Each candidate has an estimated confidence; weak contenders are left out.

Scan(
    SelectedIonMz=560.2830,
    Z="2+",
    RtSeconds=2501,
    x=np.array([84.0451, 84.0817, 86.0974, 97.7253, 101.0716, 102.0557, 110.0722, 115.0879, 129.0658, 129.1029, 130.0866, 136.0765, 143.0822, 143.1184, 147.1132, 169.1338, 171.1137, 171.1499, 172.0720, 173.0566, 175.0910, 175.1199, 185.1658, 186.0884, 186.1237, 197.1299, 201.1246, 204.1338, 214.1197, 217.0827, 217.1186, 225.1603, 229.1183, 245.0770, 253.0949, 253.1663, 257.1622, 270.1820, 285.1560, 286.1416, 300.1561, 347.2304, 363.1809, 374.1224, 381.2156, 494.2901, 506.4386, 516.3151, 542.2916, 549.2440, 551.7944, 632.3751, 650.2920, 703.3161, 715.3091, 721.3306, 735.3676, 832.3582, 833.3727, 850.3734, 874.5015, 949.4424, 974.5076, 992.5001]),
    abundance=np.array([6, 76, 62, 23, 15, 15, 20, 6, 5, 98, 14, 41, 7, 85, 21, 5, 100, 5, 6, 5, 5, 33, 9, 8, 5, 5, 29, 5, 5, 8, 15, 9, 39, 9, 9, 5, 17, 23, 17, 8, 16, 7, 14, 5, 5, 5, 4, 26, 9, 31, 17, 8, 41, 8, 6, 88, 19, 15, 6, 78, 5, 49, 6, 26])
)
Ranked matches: {"AVVEATGEGMR": "99%"}
Elemental formula: C45H78N14O17S
Bonds covered: 7 of 10
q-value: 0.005
Measured neutral mass: 1118.551 Da
Peaks accounted for:
m/z 171.11: b(2)
m/z 721.33: y(7)
m/z 143.12: a(2)
m/z 850.37: y(8)
m/z 949.44: y(9)
m/z 650.29: y(6)
m/z 229.12: int(VE)
m/z 175.12: y(1)
m/z 549.24: y(5)
m/z 201.12: int(VE-CO)
m/z 270.18: b(3)
m/z 300.16: int(VEA)
m/z 832.36: y(8)-H2O
m/z 102.06: E immonium
m/z 363.18: y(3)
m/z 703.32: y(7)-H2O
m/z 84.05: E-H2O immonium
m/z 381.22: b(4)-H2O

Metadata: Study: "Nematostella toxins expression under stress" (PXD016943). The sample material stems from Nematostella vectensis. Sample details: material: whole polyps (3 females pooled); strain: North Carolina population; treatment: control (20 °C, normal conditions). The peptides come from proteins digested with trypsin. Acquisition: HCD on Q Exactive.